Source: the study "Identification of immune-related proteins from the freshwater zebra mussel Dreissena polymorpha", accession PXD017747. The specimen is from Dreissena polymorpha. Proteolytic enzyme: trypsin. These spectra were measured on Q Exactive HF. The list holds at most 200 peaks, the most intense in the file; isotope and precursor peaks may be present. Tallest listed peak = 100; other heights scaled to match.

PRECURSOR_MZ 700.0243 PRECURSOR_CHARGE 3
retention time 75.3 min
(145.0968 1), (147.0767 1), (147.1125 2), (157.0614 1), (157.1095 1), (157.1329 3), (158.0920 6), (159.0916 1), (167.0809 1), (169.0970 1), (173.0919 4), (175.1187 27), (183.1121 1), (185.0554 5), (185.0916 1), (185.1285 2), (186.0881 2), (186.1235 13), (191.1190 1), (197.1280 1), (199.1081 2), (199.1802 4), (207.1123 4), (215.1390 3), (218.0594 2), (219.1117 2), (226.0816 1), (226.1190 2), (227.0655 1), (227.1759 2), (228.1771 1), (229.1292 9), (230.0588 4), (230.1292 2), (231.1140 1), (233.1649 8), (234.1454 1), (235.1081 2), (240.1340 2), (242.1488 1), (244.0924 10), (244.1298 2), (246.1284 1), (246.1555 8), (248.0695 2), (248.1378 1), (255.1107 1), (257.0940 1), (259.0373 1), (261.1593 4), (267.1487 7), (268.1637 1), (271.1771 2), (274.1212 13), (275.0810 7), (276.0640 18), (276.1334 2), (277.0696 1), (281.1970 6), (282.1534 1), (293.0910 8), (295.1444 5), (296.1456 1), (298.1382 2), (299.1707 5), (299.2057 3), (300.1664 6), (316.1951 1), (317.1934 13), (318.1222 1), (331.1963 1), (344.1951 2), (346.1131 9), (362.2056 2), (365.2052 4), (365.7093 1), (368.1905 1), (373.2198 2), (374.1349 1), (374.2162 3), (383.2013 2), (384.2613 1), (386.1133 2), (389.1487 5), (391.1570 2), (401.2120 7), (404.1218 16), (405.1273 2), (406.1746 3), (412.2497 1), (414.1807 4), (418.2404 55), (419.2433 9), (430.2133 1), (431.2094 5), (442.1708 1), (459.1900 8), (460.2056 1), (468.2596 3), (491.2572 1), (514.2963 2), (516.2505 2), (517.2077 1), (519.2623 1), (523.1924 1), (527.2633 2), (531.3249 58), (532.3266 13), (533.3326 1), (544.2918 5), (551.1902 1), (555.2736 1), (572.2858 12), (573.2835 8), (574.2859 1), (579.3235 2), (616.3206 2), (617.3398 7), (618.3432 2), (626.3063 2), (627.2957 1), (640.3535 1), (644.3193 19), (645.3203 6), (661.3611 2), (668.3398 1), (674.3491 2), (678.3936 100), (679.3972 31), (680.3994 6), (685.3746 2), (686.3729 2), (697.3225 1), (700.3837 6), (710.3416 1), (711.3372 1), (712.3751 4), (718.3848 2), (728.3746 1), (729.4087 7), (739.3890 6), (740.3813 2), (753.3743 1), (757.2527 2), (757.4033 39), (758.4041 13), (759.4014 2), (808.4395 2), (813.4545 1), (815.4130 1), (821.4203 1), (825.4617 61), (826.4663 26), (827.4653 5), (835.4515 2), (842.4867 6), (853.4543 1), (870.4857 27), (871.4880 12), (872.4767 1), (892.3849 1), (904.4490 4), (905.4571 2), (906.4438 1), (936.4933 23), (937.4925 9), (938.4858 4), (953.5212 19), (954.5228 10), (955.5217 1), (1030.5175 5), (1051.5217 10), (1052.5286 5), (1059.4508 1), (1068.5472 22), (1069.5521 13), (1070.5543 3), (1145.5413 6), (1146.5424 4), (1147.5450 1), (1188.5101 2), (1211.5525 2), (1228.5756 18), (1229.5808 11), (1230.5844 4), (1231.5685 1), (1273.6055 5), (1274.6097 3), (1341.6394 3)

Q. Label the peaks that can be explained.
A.
145.0968,TA-CO internal
157.1095,y(1)-H2O
157.1329,AL-CO internal
158.0920,y(1)-NH3
169.0970,b(2)-NH3
173.0919,TA internal
175.1187,y(1)
185.1285,AL internal
186.0881,GGA internal
186.1235,b(2)
197.1280,IT-H2O internal
199.1802,LL-CO internal
215.1390,IT internal
218.0594,C(cam)G internal
226.1190,TAA-H2O internal
227.1759,LL internal
229.1292,y(2)-NH3
233.1649,FI-CO internal
242.1488,GAL internal
244.0924,DQ internal
244.1298,TAA internal
246.1284,LC(cam)-CO internal
246.1555,y(2)
248.0695,C(cam)D-CO internal
248.1378,QF-CO internal
261.1593,FI internal
267.1487,FF-CO internal
274.1212,LC(cam) internal
275.0810,C(cam)GG internal
276.0640,C(cam)D internal
276.1334,QF internal
277.0696,C(cam)D internal+i
281.1970,b(3)-H2O
295.1444,FF internal
296.1456,FF internal+i
299.1707,GGAL internal
299.2057,b(3)
300.1664,y(3)-NH3
317.1934,y(3)
344.1951,FIT-H2O internal
362.2056,FIT internal
389.1487,LC(cam)D internal
401.2120,y(4)-NH3
404.1218,C(cam)DQ internal
405.1273,C(cam)DQ internal+i
418.2404,y(4)
419.2433,y(4)+i
468.2596,y(8)-H2O(2+)
514.2963,y(5)-NH3
517.2077,LC(cam)DQ internal
531.3249,y(5)
532.3266,y(5)+i
533.3326,y(5)+2i
551.1902,C(cam)DQF internal
555.2736,b(6)-H2O
616.3206,a(7)
626.3063,b(7)-H2O
627.2957,b(7)-NH3
644.3193,b(7)
645.3203,b(7)+i
661.3611,y(6)-NH3
678.3936,y(6)
679.3972,y(6)+i
680.3994,y(6)+2i
729.4087,a(8)
739.3890,b(8)-H2O
740.3813,b(8)-NH3
757.4033,b(8)
758.4041,b(8)+i
759.4014,b(8)+2i
808.4395,y(7)-NH3
825.4617,y(7)
826.4663,y(7)+i
827.4653,y(7)+2i
842.4867,a(9)
853.4543,b(9)-NH3
870.4857,b(9)
871.4880,b(9)+i
936.4933,y(8)-NH3
937.4925,y(8)-NH3+i
953.5212,y(8)
954.5228,y(8)+i
955.5217,y(8)+2i
1030.5175,b(10)
1051.5217,y(9)-NH3
1052.5286,y(9)-NH3+i
1068.5472,y(9)
1069.5521,y(9)+i
1070.5543,y(9)+2i
1145.5413,b(11)
1146.5424,b(11)+i
1147.5450,b(11)+2i
1211.5525,y(10)-NH3
1228.5756,y(10)
1229.5808,y(10)+i
1230.5844,y(10)+2i
1273.6055,b(12)
1274.6097,b(12)+i

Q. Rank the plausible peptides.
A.
1. GKLC(cam)GGALLC(cam)DQFFITAAR (confidence 99%)

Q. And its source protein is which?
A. C3/C5 convertase (DPMN_149684, A0A9D4J5J2), residues 419 to 437; number of other genes with the same peptide: 1.

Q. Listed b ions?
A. b2, b3, b7, b8, b9, b10, b11 and b12.

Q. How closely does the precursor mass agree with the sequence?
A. The m/z calculates to 700.0239, so the error is +0.5 ppm.

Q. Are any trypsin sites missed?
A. The enzyme failed to cut after K2, giving a count of 1.